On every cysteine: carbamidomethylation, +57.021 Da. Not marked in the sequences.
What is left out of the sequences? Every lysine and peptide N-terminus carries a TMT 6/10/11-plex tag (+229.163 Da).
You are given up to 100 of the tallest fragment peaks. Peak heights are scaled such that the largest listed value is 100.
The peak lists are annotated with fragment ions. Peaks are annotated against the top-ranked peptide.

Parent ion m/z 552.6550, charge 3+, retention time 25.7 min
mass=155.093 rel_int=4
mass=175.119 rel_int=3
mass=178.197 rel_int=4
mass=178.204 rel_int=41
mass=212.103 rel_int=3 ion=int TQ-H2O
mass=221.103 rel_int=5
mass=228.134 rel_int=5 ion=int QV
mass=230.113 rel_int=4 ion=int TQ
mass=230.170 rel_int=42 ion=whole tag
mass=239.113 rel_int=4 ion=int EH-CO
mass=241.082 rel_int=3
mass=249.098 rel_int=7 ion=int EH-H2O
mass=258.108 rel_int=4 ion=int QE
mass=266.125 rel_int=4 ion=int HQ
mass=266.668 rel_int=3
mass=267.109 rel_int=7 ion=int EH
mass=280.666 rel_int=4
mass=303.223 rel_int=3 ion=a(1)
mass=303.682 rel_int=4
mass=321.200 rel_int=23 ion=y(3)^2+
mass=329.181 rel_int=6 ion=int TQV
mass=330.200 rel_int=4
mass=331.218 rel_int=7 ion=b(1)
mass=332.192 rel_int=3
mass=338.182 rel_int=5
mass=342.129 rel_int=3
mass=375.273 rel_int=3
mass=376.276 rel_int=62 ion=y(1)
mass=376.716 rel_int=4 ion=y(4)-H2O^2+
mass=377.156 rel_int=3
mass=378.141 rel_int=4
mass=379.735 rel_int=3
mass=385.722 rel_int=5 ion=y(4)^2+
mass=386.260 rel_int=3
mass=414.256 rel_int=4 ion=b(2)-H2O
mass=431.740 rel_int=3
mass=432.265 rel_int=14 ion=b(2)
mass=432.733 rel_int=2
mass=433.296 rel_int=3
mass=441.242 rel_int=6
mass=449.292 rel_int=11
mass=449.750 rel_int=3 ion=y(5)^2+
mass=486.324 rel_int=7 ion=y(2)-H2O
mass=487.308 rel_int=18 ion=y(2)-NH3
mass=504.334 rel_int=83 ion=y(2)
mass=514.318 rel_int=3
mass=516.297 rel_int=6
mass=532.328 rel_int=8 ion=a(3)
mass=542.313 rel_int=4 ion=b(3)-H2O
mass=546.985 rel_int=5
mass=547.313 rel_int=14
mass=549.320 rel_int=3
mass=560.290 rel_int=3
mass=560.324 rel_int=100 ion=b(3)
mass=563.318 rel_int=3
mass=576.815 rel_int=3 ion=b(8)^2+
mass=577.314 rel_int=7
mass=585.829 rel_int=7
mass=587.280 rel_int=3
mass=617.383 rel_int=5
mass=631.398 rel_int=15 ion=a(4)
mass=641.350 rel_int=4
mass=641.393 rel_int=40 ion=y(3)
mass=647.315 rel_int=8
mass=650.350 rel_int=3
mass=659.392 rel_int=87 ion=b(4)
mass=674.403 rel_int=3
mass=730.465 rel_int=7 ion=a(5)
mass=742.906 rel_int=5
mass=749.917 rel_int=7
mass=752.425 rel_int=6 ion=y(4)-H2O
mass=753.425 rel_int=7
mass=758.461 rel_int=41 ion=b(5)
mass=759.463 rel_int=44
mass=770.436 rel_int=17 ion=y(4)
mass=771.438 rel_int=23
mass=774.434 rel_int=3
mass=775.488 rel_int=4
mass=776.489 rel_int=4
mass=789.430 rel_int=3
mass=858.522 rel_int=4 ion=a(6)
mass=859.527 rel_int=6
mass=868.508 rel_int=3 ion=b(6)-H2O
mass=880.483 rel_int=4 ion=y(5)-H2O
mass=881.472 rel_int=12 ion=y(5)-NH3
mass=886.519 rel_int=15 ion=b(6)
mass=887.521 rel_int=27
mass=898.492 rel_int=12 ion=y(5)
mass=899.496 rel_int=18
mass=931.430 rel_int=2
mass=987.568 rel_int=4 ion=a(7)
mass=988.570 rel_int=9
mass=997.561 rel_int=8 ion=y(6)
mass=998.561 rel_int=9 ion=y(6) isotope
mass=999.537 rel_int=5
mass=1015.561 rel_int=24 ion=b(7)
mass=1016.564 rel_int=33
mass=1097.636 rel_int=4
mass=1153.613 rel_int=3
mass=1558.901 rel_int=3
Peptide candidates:
1. TTQVVQEHQK [very strong, 99%]
Modifications: only the fixed ones
Calculated mass: 1654.9408 Da
Error: +1.4 ppm
Intensity explained: 64%
Protein match: N-acetylgalactosamine-6-sulfatase (Galns, Q571E4)
Protein positions: 466-475
Species: Mus musculus
Neutral mass: 1654.943 Da
Order taken from the database: none

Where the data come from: The sample analysed here came from Mus musculus. The sample: run type: fraction series; material: liver; genotype: Hlcs floxed; time: 24 h fasted; tmt mix: eGFP-injected control and iCre-injected Hlcs liver knockout; fraction: 14. Proteins were cut into peptides with trypsin. Precursors were fragmented using HCD; instrument: Orbitrap Fusion Lumos.